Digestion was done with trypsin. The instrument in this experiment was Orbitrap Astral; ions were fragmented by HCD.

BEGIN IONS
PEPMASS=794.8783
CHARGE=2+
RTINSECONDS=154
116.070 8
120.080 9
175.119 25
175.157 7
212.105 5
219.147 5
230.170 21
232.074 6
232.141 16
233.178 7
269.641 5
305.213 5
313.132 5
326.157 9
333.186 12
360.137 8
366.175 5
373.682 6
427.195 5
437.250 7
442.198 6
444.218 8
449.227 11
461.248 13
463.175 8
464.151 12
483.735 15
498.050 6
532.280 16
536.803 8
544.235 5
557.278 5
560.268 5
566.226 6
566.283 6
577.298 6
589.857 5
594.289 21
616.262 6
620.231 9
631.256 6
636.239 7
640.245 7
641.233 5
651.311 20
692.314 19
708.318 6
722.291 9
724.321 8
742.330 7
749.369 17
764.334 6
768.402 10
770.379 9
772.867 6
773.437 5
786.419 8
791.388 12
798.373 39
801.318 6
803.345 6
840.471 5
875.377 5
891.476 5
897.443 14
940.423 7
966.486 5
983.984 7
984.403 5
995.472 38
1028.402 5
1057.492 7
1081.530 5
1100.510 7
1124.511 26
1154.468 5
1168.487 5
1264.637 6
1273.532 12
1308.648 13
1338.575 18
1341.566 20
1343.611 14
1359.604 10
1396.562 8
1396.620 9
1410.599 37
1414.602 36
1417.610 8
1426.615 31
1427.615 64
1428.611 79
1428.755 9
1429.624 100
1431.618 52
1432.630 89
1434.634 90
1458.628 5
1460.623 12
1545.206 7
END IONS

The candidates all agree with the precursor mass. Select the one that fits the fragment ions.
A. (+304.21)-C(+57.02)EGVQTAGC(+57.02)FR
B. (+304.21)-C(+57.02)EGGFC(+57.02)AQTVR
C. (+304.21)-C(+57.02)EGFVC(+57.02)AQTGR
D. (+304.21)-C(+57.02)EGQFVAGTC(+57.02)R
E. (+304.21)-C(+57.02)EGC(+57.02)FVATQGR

Best fit: C
Looking at matched b and y ions, we get 5 for A, 6 for B, 14 for C, 5 for D and 9 for E.

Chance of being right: 99%
Fragment ions:
798.373 → b4
995.472 → y9
1124.511 → y10
175.119 → y1
594.289 → b2
651.311 → b3
692.314 → y6
232.141 → y2
532.280 → y5
897.443 → b5
461.248 → y4
791.388 → y7
333.186 → y3
120.080 → Imm-F
1396.620 → b10-H2O
770.379 → a4
444.218 → y4-NH3
1057.492 → b6
437.250 → a1
566.283 → a2
305.213 → tag ion